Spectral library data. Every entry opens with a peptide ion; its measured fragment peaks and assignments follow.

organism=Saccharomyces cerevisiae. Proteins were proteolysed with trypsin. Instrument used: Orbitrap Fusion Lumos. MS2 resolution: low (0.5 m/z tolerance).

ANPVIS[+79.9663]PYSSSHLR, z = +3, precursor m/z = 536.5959
129.14 = 0.172, 136.00 = 0.379 immonium Y, 141.07 = 0.245, 167.17 = 0.145, 169.08 = 1.000 b2-NH3+, 175.12 = 0.211 y1+,
183.08 = 0.231, 185.17 = 0.141, 186.10 = 0.199 b2+, 197.16 = 0.434, 224.80 = 0.253, 237.13 = 0.360,
238.05 = 0.205, 265.12 = 0.141 b3-H2O+, 266.14 = 0.221 b3-NH3+, 280.98 = 0.247, 299.00 = 0.222, 300.14 = 0.156,
306.20 = 0.430, 330.02 = 0.163, 343.89 = 0.266 y6++, 355.09 = 0.280, 379.27 = 0.270, 397.43 = 0.152,
404.18 = 0.179, 415.05 = 0.146, 419.03 = 0.200, 420.97 = 0.182, 425.42 = 0.183 y7++ or y3+, 432.09 = 0.177,
438.30 = 0.149, 439.21 = 0.245, 442.13 = 0.372, 464.33 = 0.235, 473.30 = 0.618, 474.34 = 0.239,
475.22 = 0.414 y12+++, 476.30 = 0.222, 478.25 = 0.182 b5-NH3+, 488.10 = 0.216, 499.22 = 0.153, 500.03 = 0.239 b10-H3PO4++,
508.36 = 0.487 y9-H3PO4++, 509.30 = 0.167, 512.39 = 0.216 y4+, 518.24 = 0.271, 519.13 = 0.197, 522.45 = 0.403,
564.76 = 0.581 y10-H3PO4++, 595.22 = 0.214, 596.38 = 0.176, 599.28 = 0.304 y5+, 600.16 = 0.160 y5+ M+1, 614.40 = 0.176,
663.26 = 0.333 y11++, 686.30 = 0.533 y6+, 687.39 = 0.216 y6+ M+1, 805.40 = 0.151, 806.32 = 0.151, 807.18 = 0.170,
849.60 = 0.178 y7+, 946.61 = 0.190 y8+, 1043.51 = 0.218, 1128.57 = 0.165 y10-H3PO4+
Certainty: secure

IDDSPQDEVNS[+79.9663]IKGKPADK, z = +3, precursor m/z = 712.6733
129.09 = 0.500 y1-H2O+, 130.20 = 0.282, 136.02 = 0.310, 147.16 = 0.275 y1+, 159.12 = 0.237, 183.01 = 0.230,
201.24 = 0.499 a2+, 226.10 = 0.463, 229.08 = 0.429 b2+, 244.16 = 0.228 y2-H2O+, 262.17 = 0.366 y2+, 318.12 = 0.196,
330.08 = 0.259, 341.20 = 0.386, 344.20 = 0.366 b3+, 345.12 = 0.209, 412.23 = 0.257 y4-H2O+, 430.17 = 1.000 y4+,
431.18 = 0.490, 463.41 = 0.196 y9-H3PO4++, 470.08 = 0.371, 520.25 = 0.202 y10-H3PO4++, 529.35 = 0.237, 536.79 = 0.722,
551.68 = 0.285, 558.32 = 0.247 y5+, 569.65 = 0.630, 586.01 = 0.256, 592.41 = 0.233, 597.28 = 0.308,
614.30 = 0.398, 615.26 = 0.507 y6+, 645.99 = 0.211, 654.39 = 0.348, 663.58 = 0.465, 664.36 = 0.460,
672.54 = 0.239, 683.26 = 0.195 y12++, 692.05 = 0.366 y13-H3PO4++, 706.34 = 0.278, 731.44 = 0.225, 732.43 = 0.248,
741.16 = 0.280 y13++ or b14-H3PO4++, 743.42 = 0.264 y7+, 746.92 = 0.273, 756.21 = 0.271, 769.15 = 0.196, 770.28 = 0.195,
774.39 = 0.216, 787.01 = 0.239, 795.66 = 0.375, 796.59 = 0.235, 804.35 = 0.965, 805.18 = 0.904,
826.37 = 0.193, 839.29 = 0.202, 848.12 = 0.453 y16-H3PO4++, 853.57 = 0.358 y15++ or b16-H3PO4++, 905.93 = 0.296, 925.66 = 0.216,
954.61 = 0.346 y17++, 963.49 = 0.460, 1039.61 = 0.401, 1139.73 = 0.211
Certainty: secure